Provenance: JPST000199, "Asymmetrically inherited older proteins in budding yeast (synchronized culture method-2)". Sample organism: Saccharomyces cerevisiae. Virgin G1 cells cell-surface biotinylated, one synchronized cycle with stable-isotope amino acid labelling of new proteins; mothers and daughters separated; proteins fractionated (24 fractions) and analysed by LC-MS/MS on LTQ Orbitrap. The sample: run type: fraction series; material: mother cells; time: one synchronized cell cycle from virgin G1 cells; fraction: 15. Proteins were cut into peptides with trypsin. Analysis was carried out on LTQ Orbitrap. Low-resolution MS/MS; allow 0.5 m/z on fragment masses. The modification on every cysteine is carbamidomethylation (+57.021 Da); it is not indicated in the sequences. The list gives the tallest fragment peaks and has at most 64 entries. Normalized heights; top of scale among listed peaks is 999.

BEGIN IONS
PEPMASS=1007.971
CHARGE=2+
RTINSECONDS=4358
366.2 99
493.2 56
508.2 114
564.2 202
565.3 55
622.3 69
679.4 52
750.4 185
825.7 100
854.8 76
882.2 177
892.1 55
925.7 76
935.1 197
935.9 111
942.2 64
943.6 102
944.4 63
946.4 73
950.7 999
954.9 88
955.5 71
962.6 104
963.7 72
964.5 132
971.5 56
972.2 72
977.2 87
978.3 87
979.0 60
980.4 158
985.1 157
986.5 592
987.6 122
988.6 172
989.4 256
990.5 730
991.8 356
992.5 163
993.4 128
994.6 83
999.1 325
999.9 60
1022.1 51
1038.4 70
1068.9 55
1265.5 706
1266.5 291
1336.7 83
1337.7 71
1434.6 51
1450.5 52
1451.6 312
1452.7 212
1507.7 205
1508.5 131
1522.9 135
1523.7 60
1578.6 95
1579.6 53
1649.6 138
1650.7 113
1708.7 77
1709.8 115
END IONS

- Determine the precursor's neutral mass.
  The neutral mass is 2013.927 Da, from (m/z − 1.00728) × 2.

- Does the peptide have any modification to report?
  No modifications to list.

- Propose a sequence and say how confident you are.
  DHIAAGGKPVCVMDAWCK (99%)

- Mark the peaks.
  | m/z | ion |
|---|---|
| 493.2 | y3 |
| 564.2 | y4 |
| 679.4 | y5 |
| 1265.5 | y10 |
| 1450.5 | y12 |
| 1507.7 | y13 |
| 1578.6 | y14 |
| 825.7 | y15²⁺ |
| 882.2 | y16²⁺ |
| 950.7 | y17²⁺ |
| 366.2 | b3 |
| 508.2 | b5 |
| 622.3 | b7 |
| 750.4 | b8 |
| 946.4 | b10 |
| 1336.7 | b13 |
| 1451.6 | b14 |
| 1708.7 | b16 |
| 935.1 | b17²⁺ |
| 1434.6 | b14-NH3 |
| 999.1 | p-H2O²⁺ |
| 1266.5 | y10 M+1 |
| 1337.7 | b13 M+1 |
| 1452.7 | b14 M+1 |
| 1508.5 | y13 M+1 |
| 1579.6 | y14 M+1 |